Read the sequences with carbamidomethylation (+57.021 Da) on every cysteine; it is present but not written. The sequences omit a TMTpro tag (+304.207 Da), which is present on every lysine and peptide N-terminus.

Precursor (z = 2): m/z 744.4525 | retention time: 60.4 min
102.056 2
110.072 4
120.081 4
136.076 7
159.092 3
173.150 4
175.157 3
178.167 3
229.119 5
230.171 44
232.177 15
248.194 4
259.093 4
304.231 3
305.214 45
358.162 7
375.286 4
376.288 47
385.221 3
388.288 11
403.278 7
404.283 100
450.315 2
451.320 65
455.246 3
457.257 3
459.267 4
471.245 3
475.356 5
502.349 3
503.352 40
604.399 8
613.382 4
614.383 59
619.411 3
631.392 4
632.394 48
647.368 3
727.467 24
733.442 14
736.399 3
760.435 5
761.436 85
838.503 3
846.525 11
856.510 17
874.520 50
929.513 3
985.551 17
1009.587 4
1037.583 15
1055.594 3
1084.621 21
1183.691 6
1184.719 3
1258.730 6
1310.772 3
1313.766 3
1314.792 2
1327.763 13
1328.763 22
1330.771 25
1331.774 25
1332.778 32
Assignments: 451.320: y1 +K | 614.383: y2 +Y | 727.467: y3 +I | 856.510: y4 +E | 985.551: y5 +E | 1084.621: y6 +V | 404.283: b1 +V | 503.352: b2 +V | 632.394: b3 +E | 761.436: b4 +E | 874.520: b5 +I | 1037.583: b6 +Y | 838.503: y4-H2O | 376.288: a1 | 475.356: a2 | 604.399: a3 | 733.442: a4 | 846.525: a5 | 1009.587: a6 | 229.119: internal VE | 259.093: internal EE | 358.162: internal VEE | 471.245: internal VEEI | 102.056: imm(E) | 136.076: imm(Y) | 305.214: whole tag
Proposed peptide: VVEEIYK [medium]; or VVEELYK [very low]
These differ only by I and L, which have the same mass.
Measured neutral mass: 1486.890 Da

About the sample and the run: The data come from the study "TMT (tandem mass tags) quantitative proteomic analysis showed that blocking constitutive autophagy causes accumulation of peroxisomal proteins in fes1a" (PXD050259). The sample under study is from Arabidopsis thaliana. Cleavage enzyme: trypsin. Note that the data were acquired on Q Exactive HF with HCD fragmentation.